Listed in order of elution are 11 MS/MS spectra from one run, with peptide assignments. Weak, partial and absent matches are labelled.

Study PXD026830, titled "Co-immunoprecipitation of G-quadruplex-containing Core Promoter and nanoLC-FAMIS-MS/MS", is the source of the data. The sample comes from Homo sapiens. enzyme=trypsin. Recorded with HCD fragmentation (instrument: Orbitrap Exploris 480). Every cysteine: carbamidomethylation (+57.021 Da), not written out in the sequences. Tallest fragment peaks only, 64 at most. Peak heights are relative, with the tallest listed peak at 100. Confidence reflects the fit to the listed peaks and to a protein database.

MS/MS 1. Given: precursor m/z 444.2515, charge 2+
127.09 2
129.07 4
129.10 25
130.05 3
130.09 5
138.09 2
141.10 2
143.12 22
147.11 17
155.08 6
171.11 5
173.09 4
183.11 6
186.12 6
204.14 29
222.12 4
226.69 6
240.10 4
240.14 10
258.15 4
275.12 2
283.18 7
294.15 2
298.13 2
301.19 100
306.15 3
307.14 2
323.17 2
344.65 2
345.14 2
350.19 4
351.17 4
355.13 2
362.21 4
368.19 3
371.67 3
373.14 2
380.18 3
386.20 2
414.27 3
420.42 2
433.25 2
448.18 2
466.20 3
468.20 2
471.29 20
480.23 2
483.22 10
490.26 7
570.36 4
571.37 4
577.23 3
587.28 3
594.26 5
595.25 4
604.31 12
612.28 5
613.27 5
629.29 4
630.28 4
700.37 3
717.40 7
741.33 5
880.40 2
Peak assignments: 129.10 = y1-H2O+, 130.09 = y1-NH3+, 143.12 = a2+, 147.11 = y1+, 171.11 = b2+, 258.15 = y2-NH3+, 294.15 = y6-NH3++, 362.21 = y3+, 490.26 = y5+, 587.28 = y6-NH3+, 604.31 = y6+, 700.37 = y7-NH3+, 717.40 = y7+
Candidate peptides:
  GLLNGASQK (confidence 0.90)
Elemental formula: C37H66N12O13; Source protein: Splicing factor 3B subunit 3 (SF3B3, Q15393); Location: 1080-1088
Apparently also in the isolation window: EKQDEQVGLPGK, 3+, precursor 443.23. Ions: 204.14 = y2+, 301.19 = y3+, 414.27 = y4+, 471.29 = y5+, 570.36 = y6+, 630.28 = b5+

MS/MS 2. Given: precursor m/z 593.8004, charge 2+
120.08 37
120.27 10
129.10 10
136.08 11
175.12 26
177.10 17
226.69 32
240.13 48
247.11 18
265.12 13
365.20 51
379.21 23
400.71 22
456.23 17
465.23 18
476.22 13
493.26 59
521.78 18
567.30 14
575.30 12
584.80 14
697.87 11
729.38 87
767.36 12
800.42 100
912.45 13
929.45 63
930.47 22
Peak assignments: no ion series assigned
Candidate peptides: unidentified

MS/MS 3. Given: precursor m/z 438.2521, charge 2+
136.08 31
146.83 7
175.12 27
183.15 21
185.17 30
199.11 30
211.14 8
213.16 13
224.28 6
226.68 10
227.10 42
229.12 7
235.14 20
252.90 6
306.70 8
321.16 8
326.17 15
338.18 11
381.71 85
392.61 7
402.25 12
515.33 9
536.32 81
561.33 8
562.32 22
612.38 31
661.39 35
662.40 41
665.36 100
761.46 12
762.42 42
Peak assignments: 136.08 = immonium Y, 175.12 = y1+, 183.15 = a2+, 199.11 = int. PE-CO, 211.14 = b2+, 227.10 = int. PE, 229.12 = int. EV, 321.16 = y2-NH3+, 326.17 = int. PEV, 338.18 = y2+, 381.71 = y6++, 536.32 = y4+, 665.36 = y5+, 762.42 = y6+
Candidate peptides:
  LPEVVYR (confidence 0.90)
Elemental formula: C41H66N10O11; Source protein: Peregrin (BRPF1, P55201); Location: 176-182

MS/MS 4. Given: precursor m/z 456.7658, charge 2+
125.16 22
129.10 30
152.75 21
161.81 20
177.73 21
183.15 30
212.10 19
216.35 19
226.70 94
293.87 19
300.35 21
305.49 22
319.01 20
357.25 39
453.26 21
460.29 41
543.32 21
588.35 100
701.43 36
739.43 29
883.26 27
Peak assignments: 212.10 = b3+, 460.29 = y4+, 588.35 = y5+, 701.43 = y6+
Candidate peptides:
  GGPLQALTR (confidence 0.80)

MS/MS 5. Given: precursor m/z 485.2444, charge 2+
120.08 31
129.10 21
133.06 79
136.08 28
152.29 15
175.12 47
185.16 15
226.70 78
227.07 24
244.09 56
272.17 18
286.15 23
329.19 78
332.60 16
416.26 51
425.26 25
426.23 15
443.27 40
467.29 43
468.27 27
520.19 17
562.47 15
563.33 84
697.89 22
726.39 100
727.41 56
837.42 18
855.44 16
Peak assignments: 120.08 = immonium F, 136.08 = immonium Y, 175.12 = y1+, 227.07 = b2-NH3+, 244.09 = b2+, 286.15 = y2-NH3+, 416.26 = y3+, 563.33 = y4+, 726.39 = y5+
Candidate peptides:
  DQYFLQR (confidence 0.90)
Elemental formula: C44H64N12O13; Source protein: Serine/threonine-protein kinase 10 (STK10, O94804); Location: 764-770

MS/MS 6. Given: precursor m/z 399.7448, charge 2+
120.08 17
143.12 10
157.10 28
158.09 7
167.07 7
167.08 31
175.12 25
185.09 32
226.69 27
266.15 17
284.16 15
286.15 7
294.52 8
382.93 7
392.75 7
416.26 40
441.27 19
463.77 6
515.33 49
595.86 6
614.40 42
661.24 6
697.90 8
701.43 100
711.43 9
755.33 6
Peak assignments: 157.10 = a2+, 158.09 = y1-NH3+, 167.08 = b2-H2O+, 175.12 = y1+, 185.09 = b2+, 266.15 = b3-H2O+, 284.16 = b3+, 515.33 = y5+, 614.40 = y6+
Candidate peptides:
  [Acetyl]-AAVAVAVR (confidence 0.45)
  PSPKITR (confidence 0.10)

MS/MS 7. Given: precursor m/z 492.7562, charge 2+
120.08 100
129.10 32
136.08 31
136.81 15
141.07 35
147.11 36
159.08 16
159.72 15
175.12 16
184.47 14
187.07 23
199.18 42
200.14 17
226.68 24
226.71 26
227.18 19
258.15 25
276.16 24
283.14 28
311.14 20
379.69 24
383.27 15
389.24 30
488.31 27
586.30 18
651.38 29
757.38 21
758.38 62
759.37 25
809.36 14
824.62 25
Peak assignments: 120.08 = immonium F, 129.10 = y1-H2O+, 136.08 = immonium Y, 147.11 = y1+, 159.08 = a2+, 187.07 = b2+, 258.15 = y2-H2O+, 276.16 = y2+, 283.14 = int. FY-CO, 311.14 = int. FY, 389.24 = y3+, 488.31 = y4+, 651.38 = y5+
Candidate peptides:
  ADFYVLEK (confidence 0.95)
Elemental formula: C47H69N9O14; Source protein: Transcription elongation factor, mitochondrial (TEFM, Q96QE5); Location: 226-233

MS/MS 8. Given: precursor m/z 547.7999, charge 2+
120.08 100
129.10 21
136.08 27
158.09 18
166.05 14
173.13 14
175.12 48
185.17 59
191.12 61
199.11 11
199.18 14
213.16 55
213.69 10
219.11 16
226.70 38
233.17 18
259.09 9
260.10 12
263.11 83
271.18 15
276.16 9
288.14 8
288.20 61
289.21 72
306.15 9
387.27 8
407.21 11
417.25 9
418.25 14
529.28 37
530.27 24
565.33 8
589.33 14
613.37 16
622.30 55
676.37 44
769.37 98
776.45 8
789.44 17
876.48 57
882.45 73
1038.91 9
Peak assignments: 120.08 = immonium F, 158.09 = y1-NH3+, 175.12 = y1+, 191.12 = a2+, 219.11 = b2+, 288.14 = b3-H2O+, 306.15 = b3+, 387.27 = y3+, 589.33 = y5+, 676.37 = y6+, 789.44 = y7+, 876.48 = y8+
Candidate peptides:
  AFSLSSDLVR (confidence 0.80)
  VLIFSQMTR (confidence 0.10)

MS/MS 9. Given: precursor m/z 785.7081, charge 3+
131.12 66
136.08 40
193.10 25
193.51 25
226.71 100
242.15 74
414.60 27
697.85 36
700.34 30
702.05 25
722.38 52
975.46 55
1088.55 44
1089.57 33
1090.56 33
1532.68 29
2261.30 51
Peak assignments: no ion series assigned
Candidate peptides: not identified

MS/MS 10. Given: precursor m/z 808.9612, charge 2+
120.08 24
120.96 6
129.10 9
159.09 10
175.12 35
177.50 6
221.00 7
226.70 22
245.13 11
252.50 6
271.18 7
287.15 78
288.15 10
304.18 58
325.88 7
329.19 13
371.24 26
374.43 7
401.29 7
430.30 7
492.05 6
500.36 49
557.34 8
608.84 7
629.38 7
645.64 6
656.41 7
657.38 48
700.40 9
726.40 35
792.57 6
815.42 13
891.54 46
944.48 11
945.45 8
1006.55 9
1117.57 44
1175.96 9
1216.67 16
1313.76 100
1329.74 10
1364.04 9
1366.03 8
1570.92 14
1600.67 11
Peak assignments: no ion series assigned
Candidate peptides: unidentified

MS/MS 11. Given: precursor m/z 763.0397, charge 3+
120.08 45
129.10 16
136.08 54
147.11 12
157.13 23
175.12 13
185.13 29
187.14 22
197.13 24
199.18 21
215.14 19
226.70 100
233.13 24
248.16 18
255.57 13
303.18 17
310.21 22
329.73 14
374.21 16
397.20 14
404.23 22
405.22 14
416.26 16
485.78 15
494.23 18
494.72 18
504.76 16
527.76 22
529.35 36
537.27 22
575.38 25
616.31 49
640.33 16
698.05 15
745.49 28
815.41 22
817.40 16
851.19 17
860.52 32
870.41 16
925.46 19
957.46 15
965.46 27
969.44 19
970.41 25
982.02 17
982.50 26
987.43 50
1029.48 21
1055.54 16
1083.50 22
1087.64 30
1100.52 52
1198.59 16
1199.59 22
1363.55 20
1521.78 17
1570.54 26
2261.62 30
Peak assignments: no ion series assigned
Candidate peptides: unidentified